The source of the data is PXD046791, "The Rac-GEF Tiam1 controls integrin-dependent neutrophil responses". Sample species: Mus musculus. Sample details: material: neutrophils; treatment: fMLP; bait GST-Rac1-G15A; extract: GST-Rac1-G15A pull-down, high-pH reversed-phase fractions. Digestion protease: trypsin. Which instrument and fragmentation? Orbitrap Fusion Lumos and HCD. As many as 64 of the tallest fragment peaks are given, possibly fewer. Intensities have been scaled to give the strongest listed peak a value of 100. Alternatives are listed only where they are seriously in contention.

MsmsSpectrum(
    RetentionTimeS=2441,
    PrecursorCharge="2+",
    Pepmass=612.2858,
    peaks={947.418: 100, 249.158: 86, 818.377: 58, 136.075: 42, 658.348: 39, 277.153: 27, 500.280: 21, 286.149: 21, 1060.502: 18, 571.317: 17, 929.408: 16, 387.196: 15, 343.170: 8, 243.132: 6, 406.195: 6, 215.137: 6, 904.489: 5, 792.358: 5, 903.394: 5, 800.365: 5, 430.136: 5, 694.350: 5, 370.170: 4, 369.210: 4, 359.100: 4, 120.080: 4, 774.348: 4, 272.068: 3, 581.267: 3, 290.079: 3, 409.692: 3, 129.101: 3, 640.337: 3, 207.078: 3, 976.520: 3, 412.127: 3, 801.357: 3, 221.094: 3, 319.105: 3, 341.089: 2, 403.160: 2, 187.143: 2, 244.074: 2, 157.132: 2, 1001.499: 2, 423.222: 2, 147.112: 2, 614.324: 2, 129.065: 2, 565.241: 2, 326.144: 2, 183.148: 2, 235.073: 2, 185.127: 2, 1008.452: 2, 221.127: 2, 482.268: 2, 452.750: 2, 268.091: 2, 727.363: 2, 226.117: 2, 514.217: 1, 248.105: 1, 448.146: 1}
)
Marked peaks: y2 +Q[Ammonia-loss]R 286.149; y3 +T 387.196; y4 +L 500.280; y5 +A 571.317; y6 +S 658.348; y7 +C[Carbamidomethyl] 818.377; y7^2 409.692; y8 +E 947.418; y9 +L 1060.502; b2 +YL 277.153; b3 +E 406.195; y3-NH3 370.170; y4-H2O 482.268; y6-H2O 640.337; y7-H2O 800.365; y7-NH3 801.357; y8-H2O 929.408; a2 249.158; int AL-CO 157.132; int AL 185.127; int LT-CO 187.143; int LT 215.137; int LE 243.132; int EC[Carbamidomethyl]-H2O 272.068; int EC[Carbamidomethyl] 290.079; int C[Carbamidomethyl]SA 319.105; int LEC[Carbamidomethyl] 403.160; int EC[Carbamidomethyl]SA 448.146; immonium Y 136.075
Call: YLEC[Carbamidomethyl]SALTQ[Ammonia-loss]R
Match confidence: 70%
Other candidates: nothing close